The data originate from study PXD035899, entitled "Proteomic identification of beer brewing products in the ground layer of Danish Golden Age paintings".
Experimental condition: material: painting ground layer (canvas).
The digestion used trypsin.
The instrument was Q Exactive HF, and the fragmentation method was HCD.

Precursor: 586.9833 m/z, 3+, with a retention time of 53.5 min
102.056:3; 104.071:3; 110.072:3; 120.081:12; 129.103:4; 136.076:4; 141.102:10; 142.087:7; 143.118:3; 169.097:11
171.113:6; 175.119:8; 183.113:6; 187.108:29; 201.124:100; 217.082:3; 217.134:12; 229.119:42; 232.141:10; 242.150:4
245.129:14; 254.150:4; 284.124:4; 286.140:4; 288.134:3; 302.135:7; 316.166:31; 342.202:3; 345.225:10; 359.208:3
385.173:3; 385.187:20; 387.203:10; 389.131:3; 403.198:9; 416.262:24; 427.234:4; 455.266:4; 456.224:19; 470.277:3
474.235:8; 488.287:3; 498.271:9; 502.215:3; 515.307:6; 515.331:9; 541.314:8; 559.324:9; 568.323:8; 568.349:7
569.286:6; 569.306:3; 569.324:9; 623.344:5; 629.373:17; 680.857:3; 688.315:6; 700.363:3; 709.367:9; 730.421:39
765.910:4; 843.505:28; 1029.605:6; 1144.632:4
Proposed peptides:
1) DLLGDTDK(+58.01)LTNVALGR (prob. 75%)
2) none of these (prob. 25%)
Ions assigned:
- y1, 175.119
- y2, 232.141
- y3, 345.225
- y4, 416.262
- y5, 515.331
- y6, 629.373
- y7, 730.421
- y8, 843.505
- y9, 1029.605
- y9 2+, 515.307
- y10, 1144.632
- y11 2+, 623.344
- y12 2+, 680.857
- y13 2+, 709.367
- y14 2+, 765.910
- b2, 229.119
- b3, 342.202
- y13-H2O 2+, 700.363
- a2, 201.124
- int. LG-CO, 143.118
- int. LG, 171.113
- int. DT, 217.082
- int. ALG, 242.150
- int. LGD, 286.140
- int. DK(+58.01), 302.135
- int. GDTD, 389.131